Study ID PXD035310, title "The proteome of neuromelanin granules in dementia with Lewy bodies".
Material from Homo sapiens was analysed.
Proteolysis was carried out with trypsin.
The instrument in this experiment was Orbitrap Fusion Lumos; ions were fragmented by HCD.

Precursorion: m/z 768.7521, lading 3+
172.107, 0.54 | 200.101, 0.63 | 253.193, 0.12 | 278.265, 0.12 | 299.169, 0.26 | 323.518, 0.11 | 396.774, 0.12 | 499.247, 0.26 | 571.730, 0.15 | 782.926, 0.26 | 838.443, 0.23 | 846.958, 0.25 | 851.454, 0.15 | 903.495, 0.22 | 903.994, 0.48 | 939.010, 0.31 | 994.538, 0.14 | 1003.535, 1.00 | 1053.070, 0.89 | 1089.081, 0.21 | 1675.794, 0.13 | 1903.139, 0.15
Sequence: (cam)-AAVEALQSQALHATSQQPLRK
Conf.: unlikely, 35%
Annotated peaks:
- 1003.54: y18^2
- 1053.07: y19^2
- 200.10: b2
- 172.11: a2
- 939.01: y17^2
- 299.17: b3
- 499.25: b5
- 782.93: y14^2
- 846.96: y15^2
- 838.44: y15-17^2
- 903.50: y16^2
- 994.54: y18-18^2